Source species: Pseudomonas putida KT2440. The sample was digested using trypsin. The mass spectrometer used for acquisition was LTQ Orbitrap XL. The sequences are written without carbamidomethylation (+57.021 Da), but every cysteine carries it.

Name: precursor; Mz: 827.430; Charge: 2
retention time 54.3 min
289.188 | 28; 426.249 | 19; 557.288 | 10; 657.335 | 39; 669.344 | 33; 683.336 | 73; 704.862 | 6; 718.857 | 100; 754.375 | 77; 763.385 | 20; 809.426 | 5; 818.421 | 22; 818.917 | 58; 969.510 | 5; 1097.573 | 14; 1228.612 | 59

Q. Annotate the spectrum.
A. 289.188 (y3); 426.249 (y4); 557.288 (y5); 657.335 (b6); 969.510 (b9); 1097.573 (b10); 1228.612 (b11); 683.336 (b12(2+)); 718.857 (b13(2+)); 754.375 (b14(2+)); 818.421 (p-H2O(2+)); 818.917 (p-NH3(2+))

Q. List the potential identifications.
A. RLTGNDQIAQMHAAK
How sure: 0.99
Next best: none in contention

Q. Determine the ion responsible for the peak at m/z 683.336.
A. The peak at m/z 683.336 is b12(2+): the first 12 residues (RLTGNDQIAQMH), charge 2+.